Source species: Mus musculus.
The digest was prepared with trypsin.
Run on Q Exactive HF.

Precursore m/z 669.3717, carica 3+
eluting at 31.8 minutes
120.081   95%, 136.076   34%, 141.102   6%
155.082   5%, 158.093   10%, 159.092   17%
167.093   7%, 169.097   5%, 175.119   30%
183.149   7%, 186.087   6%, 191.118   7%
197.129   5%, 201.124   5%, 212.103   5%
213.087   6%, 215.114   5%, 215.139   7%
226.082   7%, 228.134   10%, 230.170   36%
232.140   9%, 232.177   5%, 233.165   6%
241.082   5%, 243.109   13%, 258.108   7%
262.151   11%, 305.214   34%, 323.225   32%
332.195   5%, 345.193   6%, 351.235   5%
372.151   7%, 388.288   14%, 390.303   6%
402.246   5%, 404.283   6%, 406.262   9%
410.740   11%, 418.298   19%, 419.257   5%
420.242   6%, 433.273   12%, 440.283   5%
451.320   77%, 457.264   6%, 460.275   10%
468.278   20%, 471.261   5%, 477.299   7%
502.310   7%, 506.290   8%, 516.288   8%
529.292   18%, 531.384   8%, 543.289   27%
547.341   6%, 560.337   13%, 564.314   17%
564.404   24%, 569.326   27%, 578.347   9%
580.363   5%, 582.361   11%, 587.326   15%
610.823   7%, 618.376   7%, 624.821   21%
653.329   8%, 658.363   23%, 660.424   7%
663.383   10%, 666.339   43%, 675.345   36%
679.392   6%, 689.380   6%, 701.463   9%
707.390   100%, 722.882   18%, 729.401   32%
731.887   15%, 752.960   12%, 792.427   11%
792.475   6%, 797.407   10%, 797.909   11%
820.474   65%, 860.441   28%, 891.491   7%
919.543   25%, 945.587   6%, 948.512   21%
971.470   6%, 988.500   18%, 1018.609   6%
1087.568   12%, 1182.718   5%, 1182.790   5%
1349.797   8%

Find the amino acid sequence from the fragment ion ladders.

With m/z 669.3717 and charge 3+, the precursor has a neutral mass of 2005.093 Da.

y ladder (C-terminus first), start = water + proton (19.018):
y1 175.119: +156.101 = R
y2 232.140: +57.021 = G
y4 402.246: +170.106 = possibly A + V, or G + L/I (order not shown)
y5 516.288: +114.042 = N
y6 587.326: +71.038 = A
y7 658.363: +71.037 = A
y8 729.401: +71.038 = A
y9 860.441: +131.040 = M
y10 988.500: +128.059 = Q
y11 1087.568: +99.068 = V
Spacing between the final y ion and MH+: 918.53 = residues left unassigned

b series read N-terminus first; origin at a proton (1.007):
b1 406.262: +405.255 = T with the terminal +304.21
b2 477.299: +71.037 = A
b3 578.347: +101.048 = T
b4 707.390: +129.043 = E
b5 820.474: +113.084 = L/I
b6 919.543: +99.069 = V
b7 1018.609: +99.066 = V

These steps get as far as (tmtpro)-TATELVVQMAAAN<gap 170.106>GR, leaving the gaps open. Each L may be isoleucine.

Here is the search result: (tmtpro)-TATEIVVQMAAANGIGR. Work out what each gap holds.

The gap of 170.106 is GI, calculated 170.106.
The peptide's calculated mass is 2005.095 Da.

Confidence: 99%
Matched peaks: 158.093: y1-NH3, 175.119: y1, 215.114: y2-NH3, 228.134: int(GIG), 232.140: y2, 243.109: int(ANG), 305.214: whole tag, 402.246: y4, 406.262: b1, 477.299: b2, 516.288: y5, 560.337: b3-H2O, 578.347: b3, 587.326: y6, 658.363: y7, 679.392: a4, 689.380: b4-H2O, 707.390: b4, 729.401: y8, 792.475: a5, 820.474: b5, 860.441: y9, 919.543: b6, 971.470: y10-NH3, 988.500: y10, 1018.609: b7, 1087.568: y11